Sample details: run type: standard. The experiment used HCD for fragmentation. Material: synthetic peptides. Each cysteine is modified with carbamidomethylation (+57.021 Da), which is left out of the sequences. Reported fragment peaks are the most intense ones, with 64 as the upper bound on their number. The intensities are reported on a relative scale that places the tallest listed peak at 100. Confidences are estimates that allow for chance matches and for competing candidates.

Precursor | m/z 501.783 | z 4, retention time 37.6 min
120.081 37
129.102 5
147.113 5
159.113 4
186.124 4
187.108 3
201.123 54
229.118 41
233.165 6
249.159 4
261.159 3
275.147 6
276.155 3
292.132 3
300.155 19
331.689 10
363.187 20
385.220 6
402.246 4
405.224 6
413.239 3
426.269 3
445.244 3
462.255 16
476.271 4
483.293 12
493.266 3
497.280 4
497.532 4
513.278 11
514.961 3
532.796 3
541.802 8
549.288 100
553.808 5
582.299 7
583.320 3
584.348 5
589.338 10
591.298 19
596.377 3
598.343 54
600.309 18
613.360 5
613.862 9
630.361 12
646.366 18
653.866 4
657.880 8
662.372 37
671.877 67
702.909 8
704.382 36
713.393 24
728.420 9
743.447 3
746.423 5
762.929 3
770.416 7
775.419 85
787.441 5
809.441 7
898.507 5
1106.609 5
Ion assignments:
120.081  Imm-F
129.102  y1-H2O+
147.113  y1+
159.113  internal SV-CO
186.124  internal GK
187.108  internal SV
201.123  internal SI
229.118  internal LD
233.165  internal LF-CO
261.159  internal LF
275.147  y5++
276.155  y2+
331.689  y6++
363.187  y3+
385.220  b3+
405.224  y7++
426.269  internal KPSL
445.244  internal PSLF
462.255  y4+
497.280  parent-H2O++++
497.532  parent-NH3++++
513.278  b4+
514.961  b14+++
532.796  b10-H2O++
541.802  b10++
549.288  y5+
553.808  y10++
582.299  b5-H2O+
589.338  b11-H2O++
598.343  b11++
600.309  b5+
646.366  y12++
662.372  y6+
671.877  b12++
702.909  y13++
713.393  b6+
728.420  b13++
746.423  y14++
762.929  b14-H2O++
770.416  b7+
809.441  y7+
898.507  b8+
1106.609  y10+
Proposed peptides:
1. RLDQSIGKPSLFISVSEK (prob. 0.99)
PTMs: none
Elemental formula: C89H150N24O28
Monoisotopic mass: 2003.1051 Da
Explained intensity: 73%
Backbone bonds with an ion: 14 of 17
Order not fixed by the main ion series: R1-D3, P9-S10